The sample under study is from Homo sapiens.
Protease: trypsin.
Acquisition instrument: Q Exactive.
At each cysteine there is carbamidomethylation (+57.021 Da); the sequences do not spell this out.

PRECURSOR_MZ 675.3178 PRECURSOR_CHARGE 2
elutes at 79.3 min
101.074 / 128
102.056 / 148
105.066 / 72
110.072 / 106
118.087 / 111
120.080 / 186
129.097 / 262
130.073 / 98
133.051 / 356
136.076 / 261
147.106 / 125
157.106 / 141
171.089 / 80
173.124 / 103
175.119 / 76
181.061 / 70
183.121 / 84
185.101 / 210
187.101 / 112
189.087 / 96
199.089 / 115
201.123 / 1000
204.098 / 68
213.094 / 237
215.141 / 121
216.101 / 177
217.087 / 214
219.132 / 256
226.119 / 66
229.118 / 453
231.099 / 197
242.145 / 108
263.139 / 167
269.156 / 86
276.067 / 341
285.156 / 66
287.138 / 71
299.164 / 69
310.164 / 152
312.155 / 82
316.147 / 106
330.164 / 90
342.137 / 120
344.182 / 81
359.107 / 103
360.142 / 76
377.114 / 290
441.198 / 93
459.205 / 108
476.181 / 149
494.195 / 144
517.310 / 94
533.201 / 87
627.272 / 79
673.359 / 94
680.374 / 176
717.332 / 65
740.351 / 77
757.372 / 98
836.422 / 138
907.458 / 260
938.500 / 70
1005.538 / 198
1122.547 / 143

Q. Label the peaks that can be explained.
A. 118.087: y1 | 219.132: y2 | 494.195: y4 | 229.118: b2 | 330.164: b3 | 459.205: b4 | 757.372: b7 | 316.147: y3-H2O | 476.181: y4-H2O | 312.155: b3-H2O | 441.198: b4-H2O | 740.351: b7-NH3 | 201.123: a2 | 285.156: internal QGV | 344.182: internal TEL | 360.142: internal ETE | 377.114: internal CDT | 102.056: imm(E)

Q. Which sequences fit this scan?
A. VETELQGVCDTV
Posterior probability: 99%
Next best: none in contention

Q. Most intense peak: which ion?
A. It is a2 at m/z 201.123: the first 2 residues (VE), charge 1+, minus CO.